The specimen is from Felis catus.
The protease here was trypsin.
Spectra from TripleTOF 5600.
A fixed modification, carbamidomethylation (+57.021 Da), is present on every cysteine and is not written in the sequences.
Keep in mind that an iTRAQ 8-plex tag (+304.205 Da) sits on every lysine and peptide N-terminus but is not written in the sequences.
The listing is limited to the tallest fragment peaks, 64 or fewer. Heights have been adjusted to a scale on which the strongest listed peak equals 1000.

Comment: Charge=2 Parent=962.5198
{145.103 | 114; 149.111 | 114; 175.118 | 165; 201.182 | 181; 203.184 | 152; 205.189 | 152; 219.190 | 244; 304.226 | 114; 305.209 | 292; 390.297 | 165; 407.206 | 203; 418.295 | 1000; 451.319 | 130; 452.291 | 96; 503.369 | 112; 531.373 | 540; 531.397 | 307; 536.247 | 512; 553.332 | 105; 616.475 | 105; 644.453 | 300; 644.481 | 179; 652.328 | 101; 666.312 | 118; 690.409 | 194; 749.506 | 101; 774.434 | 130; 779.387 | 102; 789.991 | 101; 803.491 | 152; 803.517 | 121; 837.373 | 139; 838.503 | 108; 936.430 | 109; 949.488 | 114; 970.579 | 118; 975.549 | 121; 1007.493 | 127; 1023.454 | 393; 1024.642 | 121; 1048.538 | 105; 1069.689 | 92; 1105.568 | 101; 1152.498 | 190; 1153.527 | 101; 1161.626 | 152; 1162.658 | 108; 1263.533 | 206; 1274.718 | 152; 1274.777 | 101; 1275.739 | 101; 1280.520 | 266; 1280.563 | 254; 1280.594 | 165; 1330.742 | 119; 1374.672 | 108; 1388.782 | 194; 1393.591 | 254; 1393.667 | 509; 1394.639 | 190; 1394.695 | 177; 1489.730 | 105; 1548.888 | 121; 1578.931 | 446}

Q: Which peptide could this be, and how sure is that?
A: LLIQESVWDETMR, fairly confident

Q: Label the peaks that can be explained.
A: b1 (418.295); b2 (531.373); y4 (536.247); y11 (1393.667); y8 (1023.454); b3 (644.453); y10 (1280.563); y10-NH3 (1263.533); y3 (407.206); b9 (1388.782); y9 (1152.498); y1 (175.118); a1 (390.297); b6-H2O (970.579); y7 (936.430); a3 (616.475)

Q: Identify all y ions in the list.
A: y1, y3, y4, y7, y8, y9, y10 and y11.

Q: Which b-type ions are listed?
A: b1, b2, b3 and b9.

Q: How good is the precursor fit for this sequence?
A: +8.9 ppm, based on a calculated m/z of 962.5112.

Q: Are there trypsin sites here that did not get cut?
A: No.